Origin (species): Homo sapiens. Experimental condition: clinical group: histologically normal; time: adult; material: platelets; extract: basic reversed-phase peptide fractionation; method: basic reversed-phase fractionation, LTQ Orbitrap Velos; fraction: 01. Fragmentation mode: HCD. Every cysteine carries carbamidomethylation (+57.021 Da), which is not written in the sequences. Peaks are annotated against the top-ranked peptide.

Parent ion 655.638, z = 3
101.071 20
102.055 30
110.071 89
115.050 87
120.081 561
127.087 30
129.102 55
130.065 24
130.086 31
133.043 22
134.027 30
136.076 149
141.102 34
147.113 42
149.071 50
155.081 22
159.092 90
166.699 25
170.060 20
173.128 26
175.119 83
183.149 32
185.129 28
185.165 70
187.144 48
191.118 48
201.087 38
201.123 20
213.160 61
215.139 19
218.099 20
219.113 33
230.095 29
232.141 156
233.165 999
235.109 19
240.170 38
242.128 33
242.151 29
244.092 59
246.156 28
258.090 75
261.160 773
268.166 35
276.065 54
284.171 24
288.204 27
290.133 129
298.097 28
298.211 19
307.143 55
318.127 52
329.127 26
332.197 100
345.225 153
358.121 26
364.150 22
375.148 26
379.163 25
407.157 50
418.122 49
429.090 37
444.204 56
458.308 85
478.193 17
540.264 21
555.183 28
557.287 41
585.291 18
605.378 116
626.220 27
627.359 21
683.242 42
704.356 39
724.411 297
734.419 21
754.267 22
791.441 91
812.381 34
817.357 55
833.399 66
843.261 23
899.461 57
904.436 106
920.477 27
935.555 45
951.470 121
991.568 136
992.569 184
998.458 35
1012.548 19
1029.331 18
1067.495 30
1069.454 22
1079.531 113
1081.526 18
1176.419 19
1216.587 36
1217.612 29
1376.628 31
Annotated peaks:
175.119: y1 +R
232.141: y2 +G
345.225: y3 +I
458.308: y4 +I
605.378: y5 +F
734.419: y6 +E
791.441: y7 +G
951.470: y8 +C
1079.531: y9 +Q
540.264: y9 2+
1216.587: y10 +H
1376.628: y11 +C
817.357: y13 2+ +PC
261.160: b2 +LF
332.197: b3 +A
233.165: a2
191.118: int FA-CO
219.113: int FA
230.095: int PC-CO
258.090: int PC
298.097: int CH
329.127: int APC
418.122: int PCC
555.183: int PCCH
683.242: int PCCHQ
101.071: immonium Q
102.055: immonium E
110.071: immonium H
120.081: immonium F
133.043: immonium C(cam)
Possible identities: {"LFAPCCHQCGEFIIGR": "99%"}
PTMs: only the fixed ones
Theoretical neutral mass: 1963.8855 Da
Share of listed intensity explained: 55%
Protein match: LIM and senescent cell antigen-like-containing domain protein 1 (LIMS1, P48059)
Precursor neutral mass: 1963.892 Da